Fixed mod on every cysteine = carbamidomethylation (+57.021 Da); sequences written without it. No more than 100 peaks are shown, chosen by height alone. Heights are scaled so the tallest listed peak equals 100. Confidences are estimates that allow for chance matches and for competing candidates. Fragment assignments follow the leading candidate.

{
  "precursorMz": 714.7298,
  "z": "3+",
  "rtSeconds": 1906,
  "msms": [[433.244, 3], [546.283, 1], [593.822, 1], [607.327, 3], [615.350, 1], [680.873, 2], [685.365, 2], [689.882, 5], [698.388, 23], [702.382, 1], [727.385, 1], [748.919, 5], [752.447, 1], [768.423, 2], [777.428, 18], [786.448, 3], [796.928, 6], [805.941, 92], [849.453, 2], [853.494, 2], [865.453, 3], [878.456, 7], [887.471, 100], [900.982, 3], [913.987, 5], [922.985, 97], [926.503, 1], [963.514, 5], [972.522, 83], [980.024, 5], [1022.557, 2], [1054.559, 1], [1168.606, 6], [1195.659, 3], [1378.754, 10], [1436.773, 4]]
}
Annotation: 887.47 -> y15++; 922.99 -> y16++; 805.94 -> y14++; 972.52 -> y17++; 698.39 -> y11++; 777.43 -> y13++; 1378.75 -> y11-NH3; 878.46 -> y15-H2O++; 796.93 -> y14-H2O++; 1168.61 -> y9-NH3; 913.99 -> y16-H2O++; 748.92 -> y12++; 963.51 -> y17-H2O++; 689.88 -> y11-NH3++; 433.24 -> int(VVAY); 768.42 -> y13-H2O++; 685.37 -> y5-NH3; 546.28 -> y4; 1054.56 -> b11-NH3; 702.38 -> y5; 926.50 -> y7-NH3
Suggested sequence: VVVAYGGTPINQQLRELER
Confidence in the match: 99%
PTMs: none
Chemical formula: C94H156N28O29
Monoisotopic mass: 2141.1593 Da
Precursor mass error: +3.9 ppm
Matched intensity: 93%
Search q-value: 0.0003
Observed mass: 2141.168 Da

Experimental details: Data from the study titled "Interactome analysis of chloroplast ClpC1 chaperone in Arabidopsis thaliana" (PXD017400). The biological source of the sample is Arabidopsis thaliana. Proteins were subjected to digestion with trypsin. Run on Q Exactive.